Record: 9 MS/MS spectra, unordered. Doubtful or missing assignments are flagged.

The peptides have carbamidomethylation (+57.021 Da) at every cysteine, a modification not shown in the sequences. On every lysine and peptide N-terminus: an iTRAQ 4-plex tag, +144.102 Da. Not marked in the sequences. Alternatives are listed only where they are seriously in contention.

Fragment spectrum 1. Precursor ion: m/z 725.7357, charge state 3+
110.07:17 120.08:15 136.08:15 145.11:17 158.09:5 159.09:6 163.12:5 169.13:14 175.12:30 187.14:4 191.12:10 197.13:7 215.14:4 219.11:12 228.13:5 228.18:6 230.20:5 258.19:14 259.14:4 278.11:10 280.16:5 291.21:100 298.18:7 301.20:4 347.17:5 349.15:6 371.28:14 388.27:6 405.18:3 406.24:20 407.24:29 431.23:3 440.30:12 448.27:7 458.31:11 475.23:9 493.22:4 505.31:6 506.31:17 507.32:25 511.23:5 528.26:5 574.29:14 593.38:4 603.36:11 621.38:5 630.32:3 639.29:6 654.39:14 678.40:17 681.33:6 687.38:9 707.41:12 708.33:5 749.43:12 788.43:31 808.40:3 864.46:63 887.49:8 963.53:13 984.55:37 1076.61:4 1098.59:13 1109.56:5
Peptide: LISYGADVLNPVTLVQGDR isolated at M+1 - 0.99
Modified residues: only the fixed ones
Share of listed intensity explained: 53%
Bond coverage: 17 of 18
Residues whose order the peaks leave open: G17-D18
What each peak is: 136.08 = imm(Y) | 145.11 = intact tag | 158.09 = y1-NH3 | 169.13 = int PV-CO | 175.12 = y1 | 187.14 = int TL-CO | 197.13 = int PV | 215.14 = int TL | 228.13 = int LN | 230.20 = a1 | 258.19 = b1 | 280.16 = int PVT-H2O | 298.18 = int PVT | 347.17 = y3 | 371.28 = b2 | 440.30 = b3-H2O | 458.31 = b3 | 475.23 = y4 | 574.29 = y5 | 593.38 = a4 | 603.36 = b4-H2O | 621.38 = b4 | 678.40 = b5 | 687.38 = y6 | 749.43 = b6 | 788.43 = y7 | 864.46 = b7 | 887.49 = y8 | 963.53 = b8 | 984.55 = y9 | 1076.61 = b9 | 1098.59 = y10

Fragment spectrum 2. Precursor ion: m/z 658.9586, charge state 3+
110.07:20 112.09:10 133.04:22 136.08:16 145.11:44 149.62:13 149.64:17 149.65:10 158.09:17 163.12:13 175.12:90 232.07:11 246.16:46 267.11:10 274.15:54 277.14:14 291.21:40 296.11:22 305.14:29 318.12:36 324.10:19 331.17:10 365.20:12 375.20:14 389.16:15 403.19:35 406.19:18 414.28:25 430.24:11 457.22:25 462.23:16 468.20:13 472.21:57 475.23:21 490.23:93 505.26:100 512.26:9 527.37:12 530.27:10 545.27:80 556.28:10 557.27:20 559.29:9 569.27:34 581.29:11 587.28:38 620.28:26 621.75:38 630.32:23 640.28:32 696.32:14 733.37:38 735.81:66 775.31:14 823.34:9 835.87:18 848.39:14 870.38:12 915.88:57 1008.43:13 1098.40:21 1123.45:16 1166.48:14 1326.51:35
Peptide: CYIDRDCDLDVACR - 0.99
Modified residues: only the fixed ones
Share of listed intensity explained: 41%
Bond coverage: 12 of 13
Residues whose order the peaks leave open: A12-C13
What each peak is: 112.09 = imm(R-NH3) | 133.04 = imm(C(cam)) | 136.08 = imm(Y) | 145.11 = intact tag | 158.09 = y1-NH3 | 175.12 = y1 | 277.14 = a1 | 305.14 = b1 | 318.12 = y2-NH3 | 389.16 = y3-NH3 | 406.19 = y3 | 468.20 = b2 | 505.26 = y4 | 581.29 = b3 | 620.28 = y5 | 621.75 = b8 2+ | 640.28 = y10 2+ | 696.32 = b4 | 733.37 = y6 | 735.81 = b10 2+ | 835.87 = y13 2+ | 848.39 = y7 | 1008.43 = y8 | 1123.45 = y9

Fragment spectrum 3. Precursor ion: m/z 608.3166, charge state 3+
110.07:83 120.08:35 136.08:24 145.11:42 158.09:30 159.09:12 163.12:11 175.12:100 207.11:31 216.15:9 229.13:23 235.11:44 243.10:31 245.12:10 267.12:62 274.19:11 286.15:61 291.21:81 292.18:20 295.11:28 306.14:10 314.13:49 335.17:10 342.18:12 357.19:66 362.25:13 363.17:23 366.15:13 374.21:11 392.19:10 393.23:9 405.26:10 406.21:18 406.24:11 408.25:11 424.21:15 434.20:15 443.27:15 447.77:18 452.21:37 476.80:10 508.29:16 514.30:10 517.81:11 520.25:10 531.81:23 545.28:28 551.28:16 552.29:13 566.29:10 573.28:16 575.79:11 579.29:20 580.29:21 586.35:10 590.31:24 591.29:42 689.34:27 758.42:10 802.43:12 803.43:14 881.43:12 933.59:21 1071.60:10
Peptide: AVQYSMGHIAQMPSR isolated at M+3 - 0.45
What each peak is: 110.07 = imm(H) | 136.08 = imm(Y) | 145.11 = intact tag | 158.09 = y1-NH3 | 175.12 = y1 | 216.15 = b1 | 245.12 = y2-NH3 | 342.18 = y3-NH3 | 443.27 = b3 | 566.29 = b9 2+ | 689.34 = y6 | 802.43 = y7 | 803.43 = y7 M+1 | 881.43 = b7

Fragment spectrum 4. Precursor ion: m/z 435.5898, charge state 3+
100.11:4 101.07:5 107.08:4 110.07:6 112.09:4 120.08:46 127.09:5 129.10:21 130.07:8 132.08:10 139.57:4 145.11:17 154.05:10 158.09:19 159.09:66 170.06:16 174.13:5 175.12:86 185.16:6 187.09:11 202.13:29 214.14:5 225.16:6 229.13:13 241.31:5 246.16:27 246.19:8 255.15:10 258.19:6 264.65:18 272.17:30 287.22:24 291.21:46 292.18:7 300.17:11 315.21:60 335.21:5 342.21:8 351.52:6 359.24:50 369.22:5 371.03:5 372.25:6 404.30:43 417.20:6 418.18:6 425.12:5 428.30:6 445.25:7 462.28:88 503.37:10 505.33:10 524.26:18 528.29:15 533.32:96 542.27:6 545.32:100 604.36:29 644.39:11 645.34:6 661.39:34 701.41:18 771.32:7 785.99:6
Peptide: GLFAAGVWLAR - 0.99
Modified residues: only the fixed ones
Share of listed intensity explained: 69%
Bond coverage: 10 of 10
Residues whose order the peaks leave open: none
What each peak is: 112.09 = imm(R-NH3) | 120.08 = imm(F) | 145.11 = intact tag | 158.09 = y1-NH3 | 159.09 = imm(W) | 174.13 = a1 | 175.12 = y1 | 202.13 = b1 | 229.13 = y2-NH3 | 246.16 = y2 | 264.65 = y4-NH3 2+ | 272.17 = int WL-CO | 287.22 = a2 | 300.17 = int WL | 315.21 = b2 | 342.21 = y3-NH3 | 359.24 = y3 | 462.28 = b3 | 505.33 = a4 | 528.29 = y4-NH3 | 533.32 = b4 | 545.32 = y4 | 604.36 = b5 | 644.39 = y5 | 701.41 = y6

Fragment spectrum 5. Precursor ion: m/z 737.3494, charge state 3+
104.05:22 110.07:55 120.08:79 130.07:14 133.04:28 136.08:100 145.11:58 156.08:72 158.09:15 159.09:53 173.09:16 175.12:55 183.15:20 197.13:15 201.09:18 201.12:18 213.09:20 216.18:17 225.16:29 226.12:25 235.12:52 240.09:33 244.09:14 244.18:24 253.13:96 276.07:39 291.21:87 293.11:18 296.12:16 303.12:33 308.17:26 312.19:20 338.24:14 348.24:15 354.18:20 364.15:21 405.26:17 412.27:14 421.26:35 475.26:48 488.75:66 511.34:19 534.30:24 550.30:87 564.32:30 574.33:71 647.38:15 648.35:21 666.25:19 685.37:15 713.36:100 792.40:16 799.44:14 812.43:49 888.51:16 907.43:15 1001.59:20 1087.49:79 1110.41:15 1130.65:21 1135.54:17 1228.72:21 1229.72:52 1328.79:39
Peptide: YIEYVCDMVAEEPITPH - 0.99
Modified residues: only the fixed ones
Share of listed intensity explained: 43%
Bond coverage: 10 of 16
Residues whose order the peaks leave open: C6-D7, M8-E12, P13-I14
What each peak is: 104.05 = imm(M) | 110.07 = imm(H) | 133.04 = imm(C(cam)) | 136.08 = imm(Y) | 145.11 = intact tag | 156.08 = y1 | 235.12 = y2-H2O | 253.13 = y2 | 308.17 = b1 | 312.19 = int PIT | 354.18 = y3 | 421.26 = b2 | 550.30 = b3 | 564.32 = y5 | 685.37 = a4 | 713.36 = b4 | 812.43 = b5 | 1087.49 = b7

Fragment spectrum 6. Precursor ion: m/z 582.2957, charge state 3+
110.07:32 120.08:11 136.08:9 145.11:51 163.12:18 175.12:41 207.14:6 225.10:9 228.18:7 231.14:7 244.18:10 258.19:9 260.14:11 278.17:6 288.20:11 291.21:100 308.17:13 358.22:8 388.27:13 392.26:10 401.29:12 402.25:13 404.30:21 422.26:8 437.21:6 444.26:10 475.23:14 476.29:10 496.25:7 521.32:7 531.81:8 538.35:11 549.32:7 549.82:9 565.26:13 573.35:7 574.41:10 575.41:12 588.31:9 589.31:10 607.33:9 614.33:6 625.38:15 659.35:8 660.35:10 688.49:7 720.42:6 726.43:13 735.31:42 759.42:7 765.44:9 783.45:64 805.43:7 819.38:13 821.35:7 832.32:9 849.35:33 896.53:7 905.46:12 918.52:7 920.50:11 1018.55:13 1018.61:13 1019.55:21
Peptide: YED(-h2o)SNNLGTSHLLR - 0.45 / YEDS(-h2o)NNLGTSHLLR - 0.40
The peaks do not settle the modification site.
What each peak is, taking the likeliest candidate: 110.07 = imm(H) | 136.08 = imm(Y) | 145.11 = intact tag | 175.12 = y1 | 288.20 = y2 | 308.17 = b1 | 401.29 = y3 | 437.21 = b2 | 521.32 = y4-NH3 | 538.35 = y4 | 625.38 = y5 | 726.43 = y6 | 735.31 = b5 | 765.44 = y7-H2O | 783.45 = y7 | 821.35 = a6 | 832.32 = b6-NH3 | 849.35 = b6 | 896.53 = y8

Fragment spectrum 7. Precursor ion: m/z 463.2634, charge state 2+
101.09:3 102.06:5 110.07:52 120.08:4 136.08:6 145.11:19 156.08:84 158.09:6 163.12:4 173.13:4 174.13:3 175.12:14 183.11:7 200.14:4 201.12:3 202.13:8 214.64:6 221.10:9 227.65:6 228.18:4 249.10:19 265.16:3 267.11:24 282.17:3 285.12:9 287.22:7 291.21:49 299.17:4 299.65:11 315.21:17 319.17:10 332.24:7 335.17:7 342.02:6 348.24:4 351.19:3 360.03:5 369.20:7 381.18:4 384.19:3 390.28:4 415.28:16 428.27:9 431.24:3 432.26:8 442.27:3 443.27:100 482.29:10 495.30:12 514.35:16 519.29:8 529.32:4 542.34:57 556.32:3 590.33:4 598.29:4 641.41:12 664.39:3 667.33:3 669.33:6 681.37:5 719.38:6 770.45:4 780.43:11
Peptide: GLQVVEH - 0.98
Modified residues: only the fixed ones
Share of listed intensity explained: 57%
Bond coverage: 6 of 6
Residues whose order the peaks leave open: none
What each peak is: 102.06 = imm(E) | 110.07 = imm(H) | 145.11 = intact tag | 156.08 = y1 | 174.13 = a1 | 202.13 = b1 | 267.11 = y2-H2O | 285.12 = y2 | 287.22 = a2 | 315.21 = b2 | 384.19 = y3 | 415.28 = a3 | 443.27 = b3 | 514.35 = a4 | 542.34 = b4 | 641.41 = b5 | 770.45 = b6

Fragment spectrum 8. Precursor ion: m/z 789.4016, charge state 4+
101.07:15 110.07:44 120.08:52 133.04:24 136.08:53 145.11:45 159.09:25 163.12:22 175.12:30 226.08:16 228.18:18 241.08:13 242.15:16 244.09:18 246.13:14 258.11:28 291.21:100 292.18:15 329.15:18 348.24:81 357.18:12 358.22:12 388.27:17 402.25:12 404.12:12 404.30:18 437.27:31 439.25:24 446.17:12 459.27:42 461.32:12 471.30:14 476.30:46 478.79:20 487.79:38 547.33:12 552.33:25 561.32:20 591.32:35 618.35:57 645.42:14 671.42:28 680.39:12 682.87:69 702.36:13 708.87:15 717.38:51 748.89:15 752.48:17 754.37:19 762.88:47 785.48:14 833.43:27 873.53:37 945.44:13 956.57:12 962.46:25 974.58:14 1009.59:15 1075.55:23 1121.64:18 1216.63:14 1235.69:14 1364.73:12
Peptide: KVELDTFNECIQ(deam)EAILENQDQGK - 0.65 / KVELDTFNECIQEAILENQDQGK isolated at M+1 - 0.25
A deamidated peptide is hard to tell from a heavier isotope of the unmodified one.
What each peak is, taking the likeliest candidate: 101.07 = imm(Q) | 120.08 = imm(F) | 133.04 = imm(C(cam)) | 145.11 = intact tag | 226.08 = int NE-H2O | 244.09 = int NE | 291.21 = y1 | 348.24 = y2 | 357.18 = int LEN | 404.12 = int NEC | 437.27 = b5 2+ | 459.27 = y3-NH3 | 476.30 = y3 | 478.79 = b6-H2O 2+ | 487.79 = b6 2+ | 552.33 = b7-H2O 2+ | 561.32 = b7 2+ | 591.32 = y4 | 618.35 = b8 2+ | 645.42 = b3 | 682.87 = b9 2+ | 702.36 = y5-NH3 | 754.37 = b10-NH3 2+ | 762.88 = b10 2+ | 833.43 = y6 | 873.53 = b5 | 945.44 = y7-NH3 | 956.57 = b6-H2O | 962.46 = y7 | 974.58 = b6 | 1075.55 = y8 | 1121.64 = b7 | 1235.69 = b8 | 1364.73 = b9

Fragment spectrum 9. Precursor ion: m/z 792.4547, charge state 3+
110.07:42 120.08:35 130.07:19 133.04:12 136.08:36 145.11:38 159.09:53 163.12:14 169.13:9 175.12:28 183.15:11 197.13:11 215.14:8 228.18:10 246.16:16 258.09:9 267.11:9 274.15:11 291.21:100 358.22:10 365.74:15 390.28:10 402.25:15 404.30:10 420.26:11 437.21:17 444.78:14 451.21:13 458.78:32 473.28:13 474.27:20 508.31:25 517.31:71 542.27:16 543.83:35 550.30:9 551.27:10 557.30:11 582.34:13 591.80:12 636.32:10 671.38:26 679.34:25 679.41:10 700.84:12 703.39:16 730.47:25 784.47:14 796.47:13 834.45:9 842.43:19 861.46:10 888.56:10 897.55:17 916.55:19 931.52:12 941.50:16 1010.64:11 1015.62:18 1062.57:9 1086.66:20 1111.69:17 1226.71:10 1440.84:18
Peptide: KLAEWVAIQSVSAWPEK isolated at M+1 - 0.99
Modified residues: only the fixed ones
Share of listed intensity explained: 42%
Bond coverage: 9 of 16
Residues whose order the peaks leave open: K1-E4, I8-V11, S12-A13
What each peak is: 145.11 = intact tag | 159.09 = imm(W) | 291.21 = y1 | 365.74 = b4 2+ | 402.25 = y2-H2O | 420.26 = y2 | 458.78 = b5 2+ | 508.31 = b6 2+ | 517.31 = y3 | 543.83 = b7 2+ | 703.39 = y4 | 730.47 = b4 | 861.46 = y6 | 888.56 = a5 | 916.55 = b5 | 1015.62 = b6 | 1086.66 = b7

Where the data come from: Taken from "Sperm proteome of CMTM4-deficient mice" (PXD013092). organism=Mus musculus. Digestion was done with trypsin. Measured on Q Exactive.